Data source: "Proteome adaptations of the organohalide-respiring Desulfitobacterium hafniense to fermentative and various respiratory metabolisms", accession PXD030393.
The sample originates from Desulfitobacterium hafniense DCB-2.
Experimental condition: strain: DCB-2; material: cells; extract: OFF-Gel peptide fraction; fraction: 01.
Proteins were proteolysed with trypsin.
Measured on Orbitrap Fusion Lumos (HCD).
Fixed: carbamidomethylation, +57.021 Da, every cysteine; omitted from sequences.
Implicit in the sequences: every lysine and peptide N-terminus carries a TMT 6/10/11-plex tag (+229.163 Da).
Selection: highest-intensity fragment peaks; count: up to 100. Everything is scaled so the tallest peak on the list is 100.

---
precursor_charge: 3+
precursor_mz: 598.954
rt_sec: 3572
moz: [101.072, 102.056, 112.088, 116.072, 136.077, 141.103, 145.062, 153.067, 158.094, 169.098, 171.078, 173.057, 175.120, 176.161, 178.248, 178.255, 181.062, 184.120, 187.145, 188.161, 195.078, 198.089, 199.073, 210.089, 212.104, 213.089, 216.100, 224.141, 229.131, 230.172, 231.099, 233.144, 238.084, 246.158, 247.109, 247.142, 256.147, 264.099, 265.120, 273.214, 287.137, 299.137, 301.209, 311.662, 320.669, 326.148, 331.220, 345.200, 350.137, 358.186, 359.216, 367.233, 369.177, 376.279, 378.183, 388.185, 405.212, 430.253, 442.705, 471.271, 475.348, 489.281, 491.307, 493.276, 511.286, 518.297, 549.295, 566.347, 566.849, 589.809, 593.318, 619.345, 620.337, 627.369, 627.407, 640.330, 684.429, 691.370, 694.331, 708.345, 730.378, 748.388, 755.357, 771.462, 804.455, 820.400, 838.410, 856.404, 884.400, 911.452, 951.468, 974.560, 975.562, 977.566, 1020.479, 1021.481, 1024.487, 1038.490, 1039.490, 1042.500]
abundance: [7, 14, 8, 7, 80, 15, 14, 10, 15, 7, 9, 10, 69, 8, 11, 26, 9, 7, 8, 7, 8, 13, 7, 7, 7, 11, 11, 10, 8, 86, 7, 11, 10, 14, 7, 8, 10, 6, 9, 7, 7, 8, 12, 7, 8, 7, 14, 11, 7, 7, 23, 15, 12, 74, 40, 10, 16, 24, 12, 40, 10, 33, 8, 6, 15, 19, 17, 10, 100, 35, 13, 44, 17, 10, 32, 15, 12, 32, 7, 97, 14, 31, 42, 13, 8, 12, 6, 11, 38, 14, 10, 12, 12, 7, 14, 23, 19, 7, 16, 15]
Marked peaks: 175.120 -> y1 | 405.212 -> y3 | 518.297 -> y4 | 619.345 -> y5 | 748.388 -> y6 | 911.452 -> y7 | 367.233 -> b1 | 184.120 -> b1 2+ | 511.286 -> b3 | 256.147 -> b3 2+ | 640.330 -> b4 | 320.669 -> b4 2+ | 755.357 -> b5 | 378.183 -> b5 2+ | 884.400 -> b6 | 442.705 -> b6 2+ | 158.094 -> y1-NH3 | 287.137 -> y2-NH3 | 388.185 -> y3-NH3 | 730.378 -> y6-H2O | 493.276 -> b3-H2O | 247.142 -> b3-H2O 2+ | 311.662 -> b4-H2O 2+ | 369.177 -> b5-H2O 2+ | 856.404 -> a6 | 102.056 -> E immonium | 112.088 -> R-NH3 immonium | 136.077 -> Y immonium | 230.172 -> tag ion
ID: HGSEDEYETLTER - 99%
Elemental formula: C72[13C]4H116N19[15N]O30 | Theoretical neutral mass: 1793.8271 Da | Intensity explained: 37% | From protein: Stage 0 sporulation protein A homolog (Dhaf_1205, B8G148) | Neutral mass: 1793.840 Da | Order not fixed by the main ion series: G2-S3, T11-E12